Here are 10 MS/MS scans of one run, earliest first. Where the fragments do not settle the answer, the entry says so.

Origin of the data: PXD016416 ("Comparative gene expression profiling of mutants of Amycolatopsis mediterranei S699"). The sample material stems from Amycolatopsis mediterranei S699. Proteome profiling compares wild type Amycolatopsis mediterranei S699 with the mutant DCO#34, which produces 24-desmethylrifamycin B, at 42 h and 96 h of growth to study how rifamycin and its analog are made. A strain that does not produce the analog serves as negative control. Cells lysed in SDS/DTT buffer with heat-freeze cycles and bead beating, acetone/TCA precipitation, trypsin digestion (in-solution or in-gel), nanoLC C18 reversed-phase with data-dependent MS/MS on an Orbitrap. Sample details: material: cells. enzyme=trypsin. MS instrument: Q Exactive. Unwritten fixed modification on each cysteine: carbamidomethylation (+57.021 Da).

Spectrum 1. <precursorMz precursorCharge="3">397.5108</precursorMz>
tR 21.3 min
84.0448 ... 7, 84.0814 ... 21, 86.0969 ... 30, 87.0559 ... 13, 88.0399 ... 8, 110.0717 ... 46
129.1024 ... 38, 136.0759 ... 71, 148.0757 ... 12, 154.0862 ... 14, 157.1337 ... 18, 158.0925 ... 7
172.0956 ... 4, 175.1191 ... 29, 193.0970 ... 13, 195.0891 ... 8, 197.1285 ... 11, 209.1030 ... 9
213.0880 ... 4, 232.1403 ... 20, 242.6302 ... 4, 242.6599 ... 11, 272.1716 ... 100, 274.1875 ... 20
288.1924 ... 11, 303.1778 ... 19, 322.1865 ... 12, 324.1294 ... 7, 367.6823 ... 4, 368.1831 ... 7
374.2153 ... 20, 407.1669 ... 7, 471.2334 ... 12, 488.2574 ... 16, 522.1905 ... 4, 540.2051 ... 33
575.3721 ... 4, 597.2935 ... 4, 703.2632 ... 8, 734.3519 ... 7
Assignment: HGETDYNAAGR (high)
What each peak is:
175.1191 → y1
232.1403 → y2
303.1778 → y3
374.2153 → y4
488.2574 → y5
195.0891 → b2
324.1294 → b3
540.2051 → b5
703.2632 → b6
158.0925 → y1-NH3
471.2334 → y5-NH3
407.1669 → b4-H2O
522.1905 → b5-H2O
84.0448 → immonium E-H2O
87.0559 → immonium N
88.0399 → immonium D
110.0717 → immonium H
136.0759 → immonium Y

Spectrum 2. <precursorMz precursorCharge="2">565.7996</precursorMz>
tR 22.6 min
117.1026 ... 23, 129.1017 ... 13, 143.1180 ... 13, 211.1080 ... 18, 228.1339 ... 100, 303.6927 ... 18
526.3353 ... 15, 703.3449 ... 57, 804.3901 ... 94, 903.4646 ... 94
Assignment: VQVTGGTANQR (fairly high)
What each peak is:
703.3449 → y7
804.3901 → y8
903.4646 → y9
228.1339 → b2
211.1080 → b2-NH3

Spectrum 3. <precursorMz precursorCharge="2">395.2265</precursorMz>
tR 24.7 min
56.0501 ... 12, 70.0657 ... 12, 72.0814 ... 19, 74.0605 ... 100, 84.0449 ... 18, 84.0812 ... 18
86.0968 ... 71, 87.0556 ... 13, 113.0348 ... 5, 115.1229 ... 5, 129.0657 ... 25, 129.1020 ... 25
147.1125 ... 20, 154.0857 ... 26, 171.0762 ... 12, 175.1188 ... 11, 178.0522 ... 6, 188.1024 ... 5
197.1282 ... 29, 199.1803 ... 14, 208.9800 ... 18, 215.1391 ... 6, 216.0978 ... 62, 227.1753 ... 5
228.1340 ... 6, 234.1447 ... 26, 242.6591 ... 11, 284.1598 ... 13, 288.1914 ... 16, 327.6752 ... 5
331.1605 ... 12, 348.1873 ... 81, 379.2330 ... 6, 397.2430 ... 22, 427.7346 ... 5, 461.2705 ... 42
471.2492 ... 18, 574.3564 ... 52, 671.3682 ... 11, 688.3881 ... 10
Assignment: TNLINSK (high)
What each peak is:
147.1125 → y1
234.1447 → y2
348.1873 → y3
461.2705 → y4
574.3564 → y5
216.0978 → b2
129.1020 → y1-H2O
331.1605 → y3-NH3
671.3682 → y6-NH3
74.0605 → a1
188.1024 → a2
199.1803 → LI-CO internal
227.1753 → LI internal
228.1340 → NL internal
84.0812 → immonium K-NH3
86.0968 → immonium L/I
87.0556 → immonium N

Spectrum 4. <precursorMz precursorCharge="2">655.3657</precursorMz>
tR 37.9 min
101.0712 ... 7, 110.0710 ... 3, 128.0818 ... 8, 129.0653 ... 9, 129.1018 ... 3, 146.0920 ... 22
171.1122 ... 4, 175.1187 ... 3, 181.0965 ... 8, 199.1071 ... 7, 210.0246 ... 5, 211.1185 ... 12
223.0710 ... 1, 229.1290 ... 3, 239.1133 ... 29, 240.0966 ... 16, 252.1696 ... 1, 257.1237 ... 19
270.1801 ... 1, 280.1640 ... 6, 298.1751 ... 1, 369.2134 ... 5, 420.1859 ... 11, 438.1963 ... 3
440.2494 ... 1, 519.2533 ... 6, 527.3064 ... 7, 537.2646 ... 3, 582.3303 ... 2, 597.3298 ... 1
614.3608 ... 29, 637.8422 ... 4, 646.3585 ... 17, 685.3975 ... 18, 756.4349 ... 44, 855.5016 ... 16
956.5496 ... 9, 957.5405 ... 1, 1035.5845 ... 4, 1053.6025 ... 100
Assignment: QQPTVAAPIASAR (high)
What each peak is:
175.1187 → y1
614.3608 → y6
685.3975 → y7
756.4349 → y8
855.5016 → y9
956.5496 → y10
1053.6025 → y11
527.3064 → y11^2+
257.1237 → b2
597.3298 → y6-NH3
1035.5845 → y11-H2O
582.3303 → y12-H2O^2+
239.1133 → b2-H2O
240.0966 → b2-NH3
438.1963 → b4-NH3
537.2646 → b5-NH3
101.0712 → a1
229.1290 → a2
646.3585 → parent-H2O^2+
171.1122 → VA internal
181.0965 → PT-H2O internal
199.1071 → PT internal
280.1640 → PTV-H2O internal
298.1751 → PTV internal
369.2134 → PTVA internal
440.2494 → PTVAA internal

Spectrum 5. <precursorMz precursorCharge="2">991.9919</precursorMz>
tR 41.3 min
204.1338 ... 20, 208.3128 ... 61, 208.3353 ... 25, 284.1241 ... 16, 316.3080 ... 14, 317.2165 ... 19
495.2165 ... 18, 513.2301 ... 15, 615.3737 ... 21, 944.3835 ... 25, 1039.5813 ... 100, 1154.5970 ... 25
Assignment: GPEAGTSGTADPAQQGGALLGK (fairly high)
What each peak is:
204.1338 → y2
317.2165 → y3
615.3737 → y7
1039.5813 → y11
1154.5970 → y12
284.1241 → b3
513.2301 → b6
944.3835 → b11
495.2165 → b6-H2O

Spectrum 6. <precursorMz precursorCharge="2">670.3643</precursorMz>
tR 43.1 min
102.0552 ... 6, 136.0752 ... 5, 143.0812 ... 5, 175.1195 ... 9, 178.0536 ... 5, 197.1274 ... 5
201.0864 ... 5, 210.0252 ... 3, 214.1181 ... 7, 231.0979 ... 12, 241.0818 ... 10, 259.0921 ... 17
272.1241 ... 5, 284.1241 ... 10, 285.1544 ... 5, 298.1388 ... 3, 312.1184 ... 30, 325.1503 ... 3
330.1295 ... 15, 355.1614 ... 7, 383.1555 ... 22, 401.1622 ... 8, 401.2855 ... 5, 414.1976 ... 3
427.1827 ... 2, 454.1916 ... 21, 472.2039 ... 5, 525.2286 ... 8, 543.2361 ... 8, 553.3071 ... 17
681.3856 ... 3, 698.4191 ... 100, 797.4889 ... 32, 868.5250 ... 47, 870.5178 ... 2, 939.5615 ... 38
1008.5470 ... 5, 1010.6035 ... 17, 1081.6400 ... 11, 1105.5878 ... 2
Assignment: EEAAAAVPAELLR (high)
What each peak is:
175.1195 → y1
401.2855 → y3
698.4191 → y6
797.4889 → y7
868.5250 → y8
939.5615 → y9
1010.6035 → y10
1081.6400 → y11
259.0921 → b2
330.1295 → b3
401.1622 → b4
472.2039 → b5
543.2361 → b6
241.0818 → b2-H2O
312.1184 → b3-H2O
383.1555 → b4-H2O
454.1916 → b5-H2O
525.2286 → b6-H2O
102.0552 → a1
231.0979 → a2
143.0812 → AA internal
197.1274 → VP internal
201.0864 → EA internal
214.1181 → AAA internal
272.1241 → EAA internal
285.1544 → AAAA internal
298.1388 → PAE internal

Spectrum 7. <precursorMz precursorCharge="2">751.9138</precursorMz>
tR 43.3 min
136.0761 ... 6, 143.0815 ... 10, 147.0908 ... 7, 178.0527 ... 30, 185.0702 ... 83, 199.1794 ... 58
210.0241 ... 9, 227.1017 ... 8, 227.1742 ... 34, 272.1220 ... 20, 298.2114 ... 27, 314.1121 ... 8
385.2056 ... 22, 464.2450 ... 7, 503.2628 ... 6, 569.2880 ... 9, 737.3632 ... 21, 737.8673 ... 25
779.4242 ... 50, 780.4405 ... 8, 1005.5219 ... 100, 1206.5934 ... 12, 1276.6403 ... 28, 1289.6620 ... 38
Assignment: LIAAEPEPLTSSFK (fairly high)
What each peak is:
569.2880 → y5
779.4242 → y7
1005.5219 → y9
503.2628 → y9^2+
1276.6403 → y12
227.1742 → b2
298.2114 → b3
199.1794 → a2
143.0815 → AA internal
227.1017 → EP internal
272.1220 → AAE internal
385.2056 → IAAE internal

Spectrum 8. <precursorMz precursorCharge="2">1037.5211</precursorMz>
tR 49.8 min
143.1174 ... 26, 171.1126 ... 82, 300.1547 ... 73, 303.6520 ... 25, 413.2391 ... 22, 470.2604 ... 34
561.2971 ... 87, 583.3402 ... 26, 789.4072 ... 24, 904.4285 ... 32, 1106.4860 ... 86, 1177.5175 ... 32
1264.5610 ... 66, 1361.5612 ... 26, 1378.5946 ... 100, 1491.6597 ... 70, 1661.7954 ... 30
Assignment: AVEIGLLNSASDDLDGEVTR (high)
What each peak is:
561.2971 → y5
789.4072 → y7
904.4285 → y8
1106.4860 → y10
1177.5175 → y11
1264.5610 → y12
1378.5946 → y13
1661.7954 → y16
171.1126 → b2
300.1547 → b3
413.2391 → b4
470.2604 → b5
583.3402 → b6
1361.5612 → y13-NH3
143.1174 → a2

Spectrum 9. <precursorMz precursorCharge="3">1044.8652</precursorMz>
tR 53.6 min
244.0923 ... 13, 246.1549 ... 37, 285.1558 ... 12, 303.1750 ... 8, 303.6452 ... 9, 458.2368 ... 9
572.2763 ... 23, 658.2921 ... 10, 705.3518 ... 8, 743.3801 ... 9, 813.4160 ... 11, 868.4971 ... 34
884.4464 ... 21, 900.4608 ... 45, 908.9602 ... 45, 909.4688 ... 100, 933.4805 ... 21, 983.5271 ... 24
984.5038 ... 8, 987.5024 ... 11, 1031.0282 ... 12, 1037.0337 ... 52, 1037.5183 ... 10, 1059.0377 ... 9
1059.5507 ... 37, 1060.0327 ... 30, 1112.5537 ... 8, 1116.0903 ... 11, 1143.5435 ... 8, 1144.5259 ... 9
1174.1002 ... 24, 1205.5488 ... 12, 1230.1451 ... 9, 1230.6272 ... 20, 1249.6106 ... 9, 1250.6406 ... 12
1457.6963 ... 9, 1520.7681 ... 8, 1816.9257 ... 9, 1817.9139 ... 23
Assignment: NGIDQFLDLGSGVPTVGNVHEVAAAVNPDAR (fairly high)
What each peak is:
246.1549 → y2
458.2368 → y4
572.2763 → y5
813.4160 → y8
884.4464 → y9
983.5271 → y10
1112.5537 → y11
1249.6106 → y12
1816.9257 → y18
908.9602 → y18^2+
1059.0377 → y22^2+
285.1558 → b3
900.4608 → y18-NH3^2+
658.2921 → b6-NH3
1143.5435 → b11-NH3

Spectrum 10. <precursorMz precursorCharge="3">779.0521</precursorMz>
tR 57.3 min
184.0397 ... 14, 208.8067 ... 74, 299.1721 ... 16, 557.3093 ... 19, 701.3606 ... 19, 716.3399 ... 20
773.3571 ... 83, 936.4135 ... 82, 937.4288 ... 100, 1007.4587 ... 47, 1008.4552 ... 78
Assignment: TDPGYAALQLANLAYGGYFSSR (low)
What each peak is:
716.3399 → y6
773.3571 → y7
936.4135 → y8
1007.4587 → y9
299.1721 → LAN internal